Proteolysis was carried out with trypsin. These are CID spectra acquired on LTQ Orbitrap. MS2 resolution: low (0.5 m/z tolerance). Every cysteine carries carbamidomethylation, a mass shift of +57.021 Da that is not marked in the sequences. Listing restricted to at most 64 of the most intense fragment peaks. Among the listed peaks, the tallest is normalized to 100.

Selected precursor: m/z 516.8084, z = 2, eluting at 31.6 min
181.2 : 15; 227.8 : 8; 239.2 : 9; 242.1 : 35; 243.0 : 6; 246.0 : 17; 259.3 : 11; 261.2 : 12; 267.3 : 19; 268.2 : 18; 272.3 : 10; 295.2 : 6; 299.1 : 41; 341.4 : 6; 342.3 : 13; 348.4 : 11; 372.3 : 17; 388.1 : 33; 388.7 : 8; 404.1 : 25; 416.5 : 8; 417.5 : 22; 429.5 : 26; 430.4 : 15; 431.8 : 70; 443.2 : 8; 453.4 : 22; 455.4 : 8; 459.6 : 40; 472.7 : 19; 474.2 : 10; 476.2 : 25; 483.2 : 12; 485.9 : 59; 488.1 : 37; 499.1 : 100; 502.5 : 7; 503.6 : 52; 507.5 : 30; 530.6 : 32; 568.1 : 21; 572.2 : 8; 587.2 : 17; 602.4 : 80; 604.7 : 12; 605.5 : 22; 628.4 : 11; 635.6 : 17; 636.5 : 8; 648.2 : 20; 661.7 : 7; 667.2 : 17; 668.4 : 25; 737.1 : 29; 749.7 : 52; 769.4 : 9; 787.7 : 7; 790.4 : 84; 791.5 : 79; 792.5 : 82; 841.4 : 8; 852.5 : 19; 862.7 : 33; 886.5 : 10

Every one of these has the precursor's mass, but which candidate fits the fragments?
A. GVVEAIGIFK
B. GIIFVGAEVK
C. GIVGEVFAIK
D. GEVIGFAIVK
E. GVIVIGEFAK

B (GIIFVGAEVK). b and y ion matches: 3 for A, 11 for B, 4 for C, 5 for D and 3 for E.

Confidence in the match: almost certain, 99%
Ions assigned: {"y5": 503.6, "y6": 602.4, "y7": 749.7, "y8": 862.7, "b5": 530.6, "b8": 787.7, "y4-NH3": 429.5, "a5": 502.5}